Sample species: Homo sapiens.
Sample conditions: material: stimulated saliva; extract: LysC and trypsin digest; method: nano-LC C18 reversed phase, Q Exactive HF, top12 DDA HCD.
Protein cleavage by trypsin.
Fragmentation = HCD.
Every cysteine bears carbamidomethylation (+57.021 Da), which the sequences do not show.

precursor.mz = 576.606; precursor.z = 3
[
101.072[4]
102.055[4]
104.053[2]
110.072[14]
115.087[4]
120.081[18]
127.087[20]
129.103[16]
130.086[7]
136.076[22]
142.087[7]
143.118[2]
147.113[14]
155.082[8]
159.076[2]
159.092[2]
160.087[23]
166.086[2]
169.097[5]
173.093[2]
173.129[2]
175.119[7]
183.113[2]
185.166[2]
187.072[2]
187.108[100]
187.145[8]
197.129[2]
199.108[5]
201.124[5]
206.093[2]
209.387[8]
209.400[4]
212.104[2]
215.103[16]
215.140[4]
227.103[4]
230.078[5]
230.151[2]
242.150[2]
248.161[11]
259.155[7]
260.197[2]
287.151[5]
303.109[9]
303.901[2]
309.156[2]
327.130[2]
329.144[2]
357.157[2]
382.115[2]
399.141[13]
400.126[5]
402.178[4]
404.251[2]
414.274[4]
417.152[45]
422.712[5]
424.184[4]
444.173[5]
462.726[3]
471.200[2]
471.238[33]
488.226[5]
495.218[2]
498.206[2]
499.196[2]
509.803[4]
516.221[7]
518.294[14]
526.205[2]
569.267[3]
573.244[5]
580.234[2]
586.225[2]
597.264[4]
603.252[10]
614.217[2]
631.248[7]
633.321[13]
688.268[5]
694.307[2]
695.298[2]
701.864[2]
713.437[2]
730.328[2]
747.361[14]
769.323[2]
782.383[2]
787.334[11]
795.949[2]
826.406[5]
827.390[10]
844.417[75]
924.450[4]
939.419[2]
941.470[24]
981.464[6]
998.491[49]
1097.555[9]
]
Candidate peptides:
1. DVNDWVGPPNDNGVTK selected as M+1: high
2. DVN(+0.98)DWVGPPNDNGVTK: very low
A deamidated peptide is hard to tell from a heavier isotope of the unmodified one.
Modifications: none
Theoretical neutral mass: 1725.7958 Da
Stretches of unproven order: D1-V2, G13-V14
Assigned peaks, assuming the first:
127.087  internal GP-CO
129.103  y_1-H2O
130.086  y_1-NH3
147.113  y_1
155.082  internal GP
159.092  immonium W
173.129  internal VT-CO
183.113  internal VT-H2O
187.108  a_2
201.124  internal VT
212.104  internal PN
215.103  b_2
230.078  internal ND
230.151  y_2-H2O
248.161  y_2
309.156  internal PPN
327.130  internal PND
329.144  b_3
404.251  y_4
422.712  y_8 2+
424.184  internal PPND
444.173  b_4
462.726  y_9-NH3 2+
471.238  y_9 2+
518.294  y_5
597.264  internal PNDNGV
633.321  y_6
747.361  y_7
769.323  b_7-NH3
826.406  y_8-H2O
827.390  y_8-NH3
844.417  y_8
924.450  y_9-NH3
941.470  y_9
981.464  y_10-NH3
998.491  y_10
1097.555  y_11